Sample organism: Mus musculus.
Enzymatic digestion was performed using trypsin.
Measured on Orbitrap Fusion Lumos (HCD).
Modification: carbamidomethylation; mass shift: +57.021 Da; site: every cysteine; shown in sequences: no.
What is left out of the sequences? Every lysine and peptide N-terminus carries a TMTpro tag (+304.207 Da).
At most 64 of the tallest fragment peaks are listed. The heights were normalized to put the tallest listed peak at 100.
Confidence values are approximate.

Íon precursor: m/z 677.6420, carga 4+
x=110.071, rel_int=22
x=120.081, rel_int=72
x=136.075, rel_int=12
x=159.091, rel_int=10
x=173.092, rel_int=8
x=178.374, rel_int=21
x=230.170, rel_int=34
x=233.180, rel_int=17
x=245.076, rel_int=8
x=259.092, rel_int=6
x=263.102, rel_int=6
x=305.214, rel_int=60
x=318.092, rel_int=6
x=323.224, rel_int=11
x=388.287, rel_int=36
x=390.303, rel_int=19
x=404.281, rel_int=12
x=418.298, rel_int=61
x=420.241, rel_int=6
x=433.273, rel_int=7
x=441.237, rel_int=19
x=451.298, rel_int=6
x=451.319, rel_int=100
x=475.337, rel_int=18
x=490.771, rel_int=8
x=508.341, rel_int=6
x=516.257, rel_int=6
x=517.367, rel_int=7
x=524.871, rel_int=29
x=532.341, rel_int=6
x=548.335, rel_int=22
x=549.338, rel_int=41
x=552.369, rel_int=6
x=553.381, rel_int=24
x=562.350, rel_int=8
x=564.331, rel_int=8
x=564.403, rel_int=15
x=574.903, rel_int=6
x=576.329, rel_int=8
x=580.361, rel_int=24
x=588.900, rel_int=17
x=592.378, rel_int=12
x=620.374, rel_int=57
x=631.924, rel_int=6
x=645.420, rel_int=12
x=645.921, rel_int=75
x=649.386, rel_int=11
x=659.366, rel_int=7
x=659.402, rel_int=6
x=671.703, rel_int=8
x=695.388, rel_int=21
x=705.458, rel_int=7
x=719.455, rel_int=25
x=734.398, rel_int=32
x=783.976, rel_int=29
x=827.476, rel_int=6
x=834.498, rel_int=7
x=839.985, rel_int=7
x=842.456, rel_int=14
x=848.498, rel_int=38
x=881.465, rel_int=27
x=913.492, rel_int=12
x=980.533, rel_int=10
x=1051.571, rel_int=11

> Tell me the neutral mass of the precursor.
2706.539 Da = 4 × (m/z − 1.00728).

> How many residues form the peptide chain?
Peptide length = 16 residues.

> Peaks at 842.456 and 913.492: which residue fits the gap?
Observed 71.036, residue mass 71.037, matched to alanine (A).

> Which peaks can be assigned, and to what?
451.32 -> y1+, 580.36 -> y2+, 695.39 -> y3+, 842.46 -> y4+, 913.49 -> y5+, 475.34 -> b3++, 524.87 -> b4++, 553.38 -> b5++, 588.90 -> b6++, 645.92 -> b7++, 719.46 -> b8++, 783.98 -> b9++, 848.50 -> b10++, 562.35 -> y2-H2O+, 839.99 -> b10-NH3++, 245.08 -> int(DE), 259.09 -> int(EE), 263.10 -> int(FD), 120.08 -> imm(F), 305.21 -> whole tag

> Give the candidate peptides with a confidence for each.
KVLVGANFEEVAFDEK (prob. 99%)

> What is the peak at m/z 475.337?
The m/z 475.337 peak is b3++, meaning the first 3 residues (KVL), charge 2+.

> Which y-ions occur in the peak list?
y1, y2, y3, y4 and y5.

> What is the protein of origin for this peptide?
Protein disulfide-isomerase (P4hb, P09103), residues 372 to 387.

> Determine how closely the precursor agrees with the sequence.
The theoretical m/z is 677.6426, which gives an error of -0.9 ppm.